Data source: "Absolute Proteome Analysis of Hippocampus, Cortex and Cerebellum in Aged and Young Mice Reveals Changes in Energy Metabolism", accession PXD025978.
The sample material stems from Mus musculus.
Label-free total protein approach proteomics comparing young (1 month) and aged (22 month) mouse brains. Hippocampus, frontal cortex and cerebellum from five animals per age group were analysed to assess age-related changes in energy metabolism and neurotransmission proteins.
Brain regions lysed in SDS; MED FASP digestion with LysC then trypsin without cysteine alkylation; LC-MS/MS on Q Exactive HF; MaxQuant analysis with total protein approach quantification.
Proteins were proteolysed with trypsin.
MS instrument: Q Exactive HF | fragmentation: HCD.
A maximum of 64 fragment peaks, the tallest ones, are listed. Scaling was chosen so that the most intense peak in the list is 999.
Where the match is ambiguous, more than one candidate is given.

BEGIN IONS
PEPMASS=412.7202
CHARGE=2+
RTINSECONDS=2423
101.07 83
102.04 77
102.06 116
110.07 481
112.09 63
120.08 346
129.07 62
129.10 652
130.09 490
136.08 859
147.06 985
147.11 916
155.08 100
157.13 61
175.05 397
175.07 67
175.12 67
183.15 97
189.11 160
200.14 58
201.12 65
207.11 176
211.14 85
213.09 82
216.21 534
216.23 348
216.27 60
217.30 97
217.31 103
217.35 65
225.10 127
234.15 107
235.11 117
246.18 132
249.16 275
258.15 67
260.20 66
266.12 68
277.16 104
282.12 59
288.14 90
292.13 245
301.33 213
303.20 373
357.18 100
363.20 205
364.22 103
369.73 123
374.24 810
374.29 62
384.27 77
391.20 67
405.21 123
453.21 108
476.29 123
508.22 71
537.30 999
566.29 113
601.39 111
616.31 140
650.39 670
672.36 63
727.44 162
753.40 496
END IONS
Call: ACLYAGVK (confident)
Chemical formula: C37H61N9O10S
Mass error: -0.4 ppm
Share of listed intensity explained: 63%
Backbone bonds with an ion: 7 of 7
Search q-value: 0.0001
Order taken from the database: none
Peaks accounted for: int(AG-CO) (101.07), int(AG) (129.07), y_1-H2O (129.10), y_1-NH3 (130.09), immonium Y (136.08), a_2 (147.06), y_1 (147.11), b_2 (175.05), int(YA-CO) (207.11), int(YA) (235.11), y_2 (246.18), int(LY-CO) (249.16), int(LY) (277.16), b_3 (288.14), int(YAG) (292.13), y_3 (303.20), y_4 (374.24), int(YAGV) (391.20), int(LYAG) (405.21), y_5 (537.30), y_6 (650.39), y_7 (753.40)